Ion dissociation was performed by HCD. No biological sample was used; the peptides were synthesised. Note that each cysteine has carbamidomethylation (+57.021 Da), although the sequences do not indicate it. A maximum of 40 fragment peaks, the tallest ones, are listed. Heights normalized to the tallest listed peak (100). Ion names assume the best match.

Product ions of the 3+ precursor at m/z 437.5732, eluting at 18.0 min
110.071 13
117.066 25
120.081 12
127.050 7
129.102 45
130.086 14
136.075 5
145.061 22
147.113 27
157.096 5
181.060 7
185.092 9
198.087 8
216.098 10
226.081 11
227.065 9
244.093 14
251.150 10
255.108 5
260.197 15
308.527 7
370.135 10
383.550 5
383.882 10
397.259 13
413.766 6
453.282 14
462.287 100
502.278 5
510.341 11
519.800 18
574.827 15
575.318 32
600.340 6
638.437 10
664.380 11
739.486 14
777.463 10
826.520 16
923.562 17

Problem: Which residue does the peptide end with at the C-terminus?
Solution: Lysine, symbol K.

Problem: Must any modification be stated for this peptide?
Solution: No modifications to list.

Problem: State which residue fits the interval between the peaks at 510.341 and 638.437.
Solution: They sit 128.096 apart, and that matches lysine (K) (residue mass 128.095).

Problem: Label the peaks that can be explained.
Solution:
147.113,y1
260.197,y2
397.259,y3
510.341,y4
638.437,y5
739.486,y6
826.520,y7
413.766,y7++
923.562,y8
462.287,y8++
519.800,y9++
145.061,b2
129.102,y1-H2O
130.086,y1-NH3
453.282,y8-H2O++
574.827,y10-H2O++
575.318,y10-NH3++
127.050,b2-H2O
255.108,b3-H2O
370.135,b4-H2O
117.066,a2
157.096,internal PS-CO
185.092,internal PS
198.087,internal SQ-H2O
216.098,internal SQ
244.093,internal QD
251.150,internal IH
664.380,internal PSTKIH
110.071,immonium H

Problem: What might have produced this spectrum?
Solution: GSQDPSTKIHIK
Conf.: 0.99